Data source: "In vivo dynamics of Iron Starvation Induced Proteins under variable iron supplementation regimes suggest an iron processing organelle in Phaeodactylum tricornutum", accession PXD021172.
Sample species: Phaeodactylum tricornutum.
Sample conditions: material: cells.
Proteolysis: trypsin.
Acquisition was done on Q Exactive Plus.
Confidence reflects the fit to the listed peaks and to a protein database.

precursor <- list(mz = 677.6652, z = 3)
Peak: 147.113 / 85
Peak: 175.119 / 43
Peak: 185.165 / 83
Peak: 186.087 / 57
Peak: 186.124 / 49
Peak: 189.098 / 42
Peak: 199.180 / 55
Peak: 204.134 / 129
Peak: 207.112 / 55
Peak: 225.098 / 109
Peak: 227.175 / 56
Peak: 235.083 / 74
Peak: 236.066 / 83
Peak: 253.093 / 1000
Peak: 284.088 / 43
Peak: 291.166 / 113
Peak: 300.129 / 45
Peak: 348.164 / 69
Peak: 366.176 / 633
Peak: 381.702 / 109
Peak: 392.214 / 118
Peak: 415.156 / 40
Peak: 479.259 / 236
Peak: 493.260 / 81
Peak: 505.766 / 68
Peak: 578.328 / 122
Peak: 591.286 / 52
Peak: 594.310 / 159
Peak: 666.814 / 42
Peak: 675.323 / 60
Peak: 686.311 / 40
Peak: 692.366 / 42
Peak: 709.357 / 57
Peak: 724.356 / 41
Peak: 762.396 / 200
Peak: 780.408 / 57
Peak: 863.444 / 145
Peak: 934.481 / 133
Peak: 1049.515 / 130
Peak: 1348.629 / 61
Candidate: unknown
Precursor neutral mass: 2029.974 Da